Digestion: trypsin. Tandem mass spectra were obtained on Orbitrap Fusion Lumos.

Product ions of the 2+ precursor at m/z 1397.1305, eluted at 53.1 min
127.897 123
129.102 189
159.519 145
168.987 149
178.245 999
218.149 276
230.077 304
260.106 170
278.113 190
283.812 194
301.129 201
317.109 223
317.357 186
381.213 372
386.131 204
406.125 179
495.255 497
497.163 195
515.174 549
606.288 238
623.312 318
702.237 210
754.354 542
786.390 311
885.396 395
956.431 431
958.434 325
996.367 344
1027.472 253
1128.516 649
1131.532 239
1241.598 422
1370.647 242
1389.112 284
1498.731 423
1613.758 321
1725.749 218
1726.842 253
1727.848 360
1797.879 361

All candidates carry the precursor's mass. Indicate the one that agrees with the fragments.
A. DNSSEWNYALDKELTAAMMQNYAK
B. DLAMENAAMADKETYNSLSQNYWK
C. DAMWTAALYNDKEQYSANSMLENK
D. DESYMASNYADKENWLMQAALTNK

A. The b and y ions that match come to 18 for A, 0 for B, 0 for C and 0 for D.

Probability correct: 0.99
Peak identities: 1128.52 y10 | 515.17 b5-18 | 754.35 y6 | 495.26 y4 | 956.43 y8 | 1498.73 y13 | 1241.60 y11 | 885.40 y7 | 381.21 y3 | 1797.88 y16 | 1727.85 y15 iso1 | 996.37 b8 | 1613.76 y14 | 623.31 y5 | 230.08 b2 | 218.15 y2 | 1726.84 y15 | 1027.47 y9 | 1370.65 y12 | 606.29 y5-17 | 317.11 b3 | 702.24 b6-17 | 386.13 b4-18 | 301.13 int. WN | 278.11 int. NY | 129.10 y1-18 | 260.11 int. MQ